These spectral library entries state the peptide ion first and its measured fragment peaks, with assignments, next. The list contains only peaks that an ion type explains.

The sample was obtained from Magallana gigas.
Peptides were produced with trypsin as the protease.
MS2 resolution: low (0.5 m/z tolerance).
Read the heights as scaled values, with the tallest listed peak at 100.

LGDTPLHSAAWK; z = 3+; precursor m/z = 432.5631
171.1|6 [b2]; 426.7|5 [prec-H2O 3+]; 455.4|11 [y8 2+]; 506.0|16 [y9 2+]; 554.5|13 [y10-H2O 2+]; 562.5|3 [y5]
563.4|57 [y10 2+]; 582.9|14 [y11-H2O 2+]; 592.0|100 [y11 2+]
Estimated confidence: 0.99